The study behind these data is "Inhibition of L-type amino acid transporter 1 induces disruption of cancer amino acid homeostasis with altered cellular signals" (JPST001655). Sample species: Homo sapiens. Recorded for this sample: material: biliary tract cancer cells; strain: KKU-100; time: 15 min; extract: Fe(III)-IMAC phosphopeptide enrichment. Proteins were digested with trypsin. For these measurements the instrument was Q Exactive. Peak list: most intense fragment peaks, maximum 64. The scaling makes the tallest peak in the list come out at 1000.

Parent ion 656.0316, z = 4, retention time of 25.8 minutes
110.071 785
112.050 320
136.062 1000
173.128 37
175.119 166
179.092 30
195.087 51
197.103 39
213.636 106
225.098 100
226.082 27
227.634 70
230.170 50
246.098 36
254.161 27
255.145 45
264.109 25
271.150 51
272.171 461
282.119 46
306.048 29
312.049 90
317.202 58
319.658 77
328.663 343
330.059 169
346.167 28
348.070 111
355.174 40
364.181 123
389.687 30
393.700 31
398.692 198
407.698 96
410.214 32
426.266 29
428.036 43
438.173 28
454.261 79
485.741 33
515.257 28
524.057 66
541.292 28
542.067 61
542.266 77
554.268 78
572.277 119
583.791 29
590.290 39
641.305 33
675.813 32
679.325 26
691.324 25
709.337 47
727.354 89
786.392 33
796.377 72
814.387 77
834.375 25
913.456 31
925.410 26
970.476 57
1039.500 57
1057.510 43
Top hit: [TMT6plex]-SHSDASVGSHSSTESEHGSSS[Phospho]PR
Probability: 90%
Next best: [TMT6plex]-SHSDASVGSHSSTESEHGS[Phospho]SSPR, probability 5%
Positional isomers that this scan does not fully resolve.
Precursor error: -0.6 ppm
Backbone bonds with an ion: 12 of 22
Taxon: Homo sapiens
Observed mass: 2620.097 Da
Residues whose order the peaks leave open: H10-S11, S12-S21
Annotated peaks (best match): imm H (110.07); y1 (175.12); int(HG) (195.09); int(HS-CO) (197.10); int(HS) (225.10); b2^2 (227.63); tag ion (230.17); y2-H2O (254.16); y2-NH3 (255.15); int(GSH-H2O) (264.11); b3^2 (271.15); y2 (272.17); int(GSH) (282.12); b1 (317.20); b4-H2O^2 (319.66); b4^2 (328.66); b5-H2O^2 (355.17); b5^2 (364.18); b6-H2O^2 (398.69); b6^2 (407.70); a2 (426.27); b2 (454.26); b8^2 (485.74); y5-H3PO4 (515.26); b3 (541.29); y6-H3PO4 (572.28); b11^2 (641.31); b12-H2O^2 (675.81); b5 (727.35); a6 (786.39); b6-H2O (796.38); b6 (814.39); b15-H2O^2 (834.38); b7 (913.46); y9-H3PO4 (925.41); b8 (970.48); b9-H2O (1039.50); b9 (1057.51)